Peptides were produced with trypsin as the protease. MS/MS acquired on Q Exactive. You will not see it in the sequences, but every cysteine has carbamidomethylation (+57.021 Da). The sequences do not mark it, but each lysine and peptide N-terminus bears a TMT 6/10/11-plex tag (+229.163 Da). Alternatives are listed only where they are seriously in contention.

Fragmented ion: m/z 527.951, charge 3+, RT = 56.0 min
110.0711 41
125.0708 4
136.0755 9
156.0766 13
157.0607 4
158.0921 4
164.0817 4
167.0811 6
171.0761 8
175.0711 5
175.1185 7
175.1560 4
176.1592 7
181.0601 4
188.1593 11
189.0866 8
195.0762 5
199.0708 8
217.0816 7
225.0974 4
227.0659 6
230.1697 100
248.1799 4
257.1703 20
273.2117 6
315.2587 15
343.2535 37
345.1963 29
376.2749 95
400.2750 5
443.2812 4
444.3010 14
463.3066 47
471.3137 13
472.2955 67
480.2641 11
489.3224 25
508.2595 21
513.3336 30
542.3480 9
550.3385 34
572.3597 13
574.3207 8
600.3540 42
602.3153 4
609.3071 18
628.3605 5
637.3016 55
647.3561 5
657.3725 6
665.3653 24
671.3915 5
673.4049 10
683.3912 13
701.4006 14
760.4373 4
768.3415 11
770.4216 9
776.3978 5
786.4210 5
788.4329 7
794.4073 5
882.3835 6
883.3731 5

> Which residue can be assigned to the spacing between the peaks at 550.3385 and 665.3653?
A gap of 115.0268 fits aspartate (D), residue mass 115.0269.

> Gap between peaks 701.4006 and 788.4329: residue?
A difference of 87.0323 is observed; it matches serine (S), residue mass 87.0320.

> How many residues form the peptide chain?
Number of residues: 10.

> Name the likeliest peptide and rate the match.
1. LEQTSEDSSK (confidence 0.99)

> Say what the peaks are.
int SS-H2O	157.0607
int TS-H2O	171.0761
int SS	175.0711
int TS	189.0866
int SE-H2O	199.0708
int SE	217.0816
tag ion	230.1697
a1+	315.2587
b1+	343.2535
y1+	376.2749
a2+	444.3010
y2+	463.3066
b2+	472.2955
y3+	550.3385
a3+	572.3597
b3+	600.3540
y4-H2O+	647.3561
y4+	665.3653
a4+	673.4049
b4-H2O+	683.3912
b4+	701.4006
a5+	760.4373
b5-H2O+	770.4216
y5-H2O+	776.3978
b5+	788.4329
y5+	794.4073

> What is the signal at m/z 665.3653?
The identity of the m/z 665.3653 peak is y4+: the last 4 residues (DSSK), charge 1+.

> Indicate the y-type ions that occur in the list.
y1, y2, y3, y4 and y5.

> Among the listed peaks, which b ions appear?
b1, b2, b3, b4 and b5.